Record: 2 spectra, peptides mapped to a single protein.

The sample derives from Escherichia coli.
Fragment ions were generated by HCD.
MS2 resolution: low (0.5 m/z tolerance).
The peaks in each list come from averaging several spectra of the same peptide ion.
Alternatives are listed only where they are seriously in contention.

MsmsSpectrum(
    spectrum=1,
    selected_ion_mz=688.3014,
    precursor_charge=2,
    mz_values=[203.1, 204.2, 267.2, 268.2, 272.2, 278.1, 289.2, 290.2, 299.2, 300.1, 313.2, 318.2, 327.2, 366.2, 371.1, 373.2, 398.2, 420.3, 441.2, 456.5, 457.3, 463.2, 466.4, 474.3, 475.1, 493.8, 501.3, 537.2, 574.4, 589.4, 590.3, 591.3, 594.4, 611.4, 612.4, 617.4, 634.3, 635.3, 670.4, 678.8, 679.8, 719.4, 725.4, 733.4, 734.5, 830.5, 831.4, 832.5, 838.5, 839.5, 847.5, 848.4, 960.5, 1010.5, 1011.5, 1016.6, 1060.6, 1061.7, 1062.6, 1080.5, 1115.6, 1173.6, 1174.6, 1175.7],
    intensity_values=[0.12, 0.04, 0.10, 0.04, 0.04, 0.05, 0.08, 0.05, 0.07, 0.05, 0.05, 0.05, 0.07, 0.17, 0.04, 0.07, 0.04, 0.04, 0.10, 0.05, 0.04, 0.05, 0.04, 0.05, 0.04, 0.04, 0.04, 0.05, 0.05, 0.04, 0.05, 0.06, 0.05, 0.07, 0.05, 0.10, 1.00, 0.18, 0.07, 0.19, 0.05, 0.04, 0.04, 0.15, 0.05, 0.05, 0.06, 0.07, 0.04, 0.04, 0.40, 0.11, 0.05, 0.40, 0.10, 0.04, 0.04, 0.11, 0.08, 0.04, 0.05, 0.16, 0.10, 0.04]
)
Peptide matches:
- MAYYNVPAMC[Carbamidomethyl]R	99%
Peak identities: b2 at 203.1, b3 at 366.2, y3 at 466.4, a4 at 501.3, y4 at 537.2, y5 at 634.3, y5 iso1 at 635.3, b6-NH3 at 725.4, y6 at 733.4, y6 iso1 at 734.5, b7 at 839.5, y7 at 847.5, y7 iso1 at 848.4, y8 at 1010.5, y8 iso1 at 1011.5, y9 at 1173.6, y9 iso1 at 1174.6

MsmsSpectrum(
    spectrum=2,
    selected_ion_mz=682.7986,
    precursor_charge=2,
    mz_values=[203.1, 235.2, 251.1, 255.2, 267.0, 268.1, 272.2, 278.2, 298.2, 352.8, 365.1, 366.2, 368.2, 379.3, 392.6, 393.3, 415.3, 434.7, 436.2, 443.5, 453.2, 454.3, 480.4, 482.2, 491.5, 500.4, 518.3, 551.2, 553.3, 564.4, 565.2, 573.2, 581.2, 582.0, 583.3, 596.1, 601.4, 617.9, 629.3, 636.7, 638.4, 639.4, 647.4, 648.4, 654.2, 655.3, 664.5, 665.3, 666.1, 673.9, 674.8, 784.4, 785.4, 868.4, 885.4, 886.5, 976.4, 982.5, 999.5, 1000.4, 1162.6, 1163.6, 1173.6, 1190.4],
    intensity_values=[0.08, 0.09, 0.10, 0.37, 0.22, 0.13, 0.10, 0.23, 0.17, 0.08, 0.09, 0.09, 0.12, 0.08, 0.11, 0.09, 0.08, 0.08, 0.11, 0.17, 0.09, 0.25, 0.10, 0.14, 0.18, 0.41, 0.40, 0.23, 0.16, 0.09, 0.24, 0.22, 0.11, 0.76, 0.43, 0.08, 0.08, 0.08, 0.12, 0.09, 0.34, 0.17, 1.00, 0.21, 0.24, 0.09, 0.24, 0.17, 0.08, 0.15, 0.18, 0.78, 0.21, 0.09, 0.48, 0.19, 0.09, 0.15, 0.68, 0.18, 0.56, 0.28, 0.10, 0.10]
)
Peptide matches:
- AMYNTHEEVDR	99%
Peak identities: b2 at 203.1, y2-H2O at 272.2, b3 at 366.2, b7-H2O^2 at 415.3, y7^2 at 443.5, y8^2 at 500.4, y4 at 518.3, a5 at 553.3, b5 at 581.2, y9^2 at 582.0, y5-H2O at 629.3, y10-H2O^2 at 638.4, y5 at 647.4, y5 iso1 at 648.4, parent-H2O^2 at 673.9, y6 at 784.4, y6 iso1 at 785.4, y7 at 885.4, y7 iso1 at 886.5, b8 at 976.4, y8-NH3 at 982.5, y8 at 999.5, y8 iso1 at 1000.4, y9 at 1162.6, y9 iso1 at 1163.6, b10-NH3 at 1173.6, b10 at 1190.4

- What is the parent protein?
  Cysteine desulfurase (sufS, P77444).

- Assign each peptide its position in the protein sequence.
  MAYYNVPAMCR (369-379), AMYNTHEEVDR (383-393).

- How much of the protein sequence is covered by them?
  The sequence coverage is 22 of 406 residues, equal to 5%.